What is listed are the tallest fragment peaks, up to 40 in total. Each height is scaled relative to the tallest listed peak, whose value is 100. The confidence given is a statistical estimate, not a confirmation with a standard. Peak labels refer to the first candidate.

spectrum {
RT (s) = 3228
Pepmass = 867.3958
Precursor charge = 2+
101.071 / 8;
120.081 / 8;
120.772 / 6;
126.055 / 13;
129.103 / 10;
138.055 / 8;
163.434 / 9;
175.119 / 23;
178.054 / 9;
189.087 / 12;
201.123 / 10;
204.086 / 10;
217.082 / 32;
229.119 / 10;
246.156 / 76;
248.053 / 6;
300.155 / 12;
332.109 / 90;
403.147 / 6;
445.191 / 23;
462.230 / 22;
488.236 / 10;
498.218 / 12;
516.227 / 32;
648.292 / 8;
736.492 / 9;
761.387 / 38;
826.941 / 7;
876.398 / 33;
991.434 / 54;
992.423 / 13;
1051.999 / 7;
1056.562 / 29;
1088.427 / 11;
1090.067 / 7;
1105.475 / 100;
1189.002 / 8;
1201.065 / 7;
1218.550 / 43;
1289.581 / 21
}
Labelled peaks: y1 = 175.119, a2 = 189.087, DL-CO internal = 201.123, b2 = 217.082, DL internal = 229.119, y2 = 246.156, DLA internal = 300.155, b3 = 332.109, ADTD internal = 403.147, b4 = 445.191, y4 = 462.230, a5 = 488.236, b5-H2O = 498.218, b5 = 516.227, y6 = 648.292, y7 = 761.387, y8 = 876.398, y9 = 991.434, y10 = 1105.475, y11 = 1218.550, y12 = 1289.581
Peptide call: SEDLAINDDLADTDAR, probability 0.99
Modified residues: none; Monoisotopic mass: 1732.7752 Da; Mass error: +1.1 ppm; Bonds covered: 12 of 15; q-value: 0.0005; Residues the ladder does not order: S1-E2, A11-D12, T13-D14

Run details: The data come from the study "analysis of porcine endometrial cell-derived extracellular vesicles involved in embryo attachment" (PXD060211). organism=Sus scrofa domesticus. Experimental condition: strain: primary endometrial cells; material: extracellular vesicles from cell culture medium; medium: DMEM without fetal bovine serum. Protein digestion was performed with trypsin. Measurements were performed with Q Exactive as the instrument.